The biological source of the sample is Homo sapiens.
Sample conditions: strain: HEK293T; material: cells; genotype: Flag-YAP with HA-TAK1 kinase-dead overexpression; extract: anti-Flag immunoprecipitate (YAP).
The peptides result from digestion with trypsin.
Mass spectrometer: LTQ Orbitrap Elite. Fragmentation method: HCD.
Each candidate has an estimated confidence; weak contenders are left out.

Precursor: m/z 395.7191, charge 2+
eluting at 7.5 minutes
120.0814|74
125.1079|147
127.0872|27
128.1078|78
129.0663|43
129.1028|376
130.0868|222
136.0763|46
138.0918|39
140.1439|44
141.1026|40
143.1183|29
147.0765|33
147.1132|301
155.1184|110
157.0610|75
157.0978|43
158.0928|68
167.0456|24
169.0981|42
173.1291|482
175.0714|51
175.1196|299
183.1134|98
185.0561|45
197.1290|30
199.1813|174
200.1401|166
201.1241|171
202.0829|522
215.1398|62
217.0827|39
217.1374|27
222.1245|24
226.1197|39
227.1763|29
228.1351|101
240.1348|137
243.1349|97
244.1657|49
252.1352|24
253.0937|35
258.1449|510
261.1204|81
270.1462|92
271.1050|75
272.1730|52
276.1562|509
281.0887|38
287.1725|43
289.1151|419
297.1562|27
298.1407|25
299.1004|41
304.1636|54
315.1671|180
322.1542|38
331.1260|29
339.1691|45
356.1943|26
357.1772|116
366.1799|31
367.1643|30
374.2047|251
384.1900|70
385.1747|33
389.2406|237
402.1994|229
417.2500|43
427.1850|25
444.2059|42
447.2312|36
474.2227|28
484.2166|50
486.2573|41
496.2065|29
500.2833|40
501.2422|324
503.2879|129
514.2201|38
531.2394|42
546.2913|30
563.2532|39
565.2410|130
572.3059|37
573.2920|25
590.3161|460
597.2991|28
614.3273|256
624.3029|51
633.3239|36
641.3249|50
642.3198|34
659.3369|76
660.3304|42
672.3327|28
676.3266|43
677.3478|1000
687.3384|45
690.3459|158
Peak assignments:
| m/z | ion |
|---|---|
| 147.1132 | y1+ +K |
| 276.1562 | y2+ +E |
| 389.2406 | y3+ +I |
| 503.2879 | y4+ +N |
| 590.3161 | y5+ +S |
| 677.3478 | y6+ +S |
| 201.1241 | b2+ +LS |
| 402.1994 | b4+ +SN |
| 129.1028 | y1-H2O+ |
| 130.0868 | y1-NH3+ |
| 258.1449 | y2-H2O+ |
| 486.2573 | y4-NH3+ |
| 572.3059 | y5-H2O+ |
| 573.2920 | y5-NH3+ |
| 659.3369 | y6-H2O+ |
| 183.1134 | b2-H2O+ |
| 270.1462 | b3-H2O+ |
| 384.1900 | b4-H2O+ |
| 385.1747 | b4-NH3+ |
| 173.1291 | a2+ |
| 374.2047 | a4+ |
| 147.0765 | internal SS-CO |
| 157.0610 | internal SS-H2O |
| 175.0714 | internal SS |
| 200.1401 | internal NI-CO |
| 202.0829 | internal SN |
| 215.1398 | internal IE-CO |
| 228.1351 | internal NI |
| 243.1349 | internal IE |
| 271.1050 | internal SSN-H2O |
| 289.1151 | internal SSN |
| 297.1562 | internal SNI-H2O |
| 315.1671 | internal SNI |
| 339.1691 | internal NIE-H2O |
| 357.1772 | internal NIE |
Hits:
1. LSSNIEK [0.99]
Mods: none
Elemental formula: C33H59N9O13
Monoisotopic mass: 789.4232 Da
Precursor mass error: +0.5 ppm
Matched intensity: 65%
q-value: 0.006
Neutral mass: 789.424 Da
Likely interfering peptide: VGSEIER [z=2] - b2+ 157.0978, y1+ 175.1196, y2+ 304.1636, y3+ 417.2500, y4+ 546.2913, y5+ 633.3239, y6+ 690.3459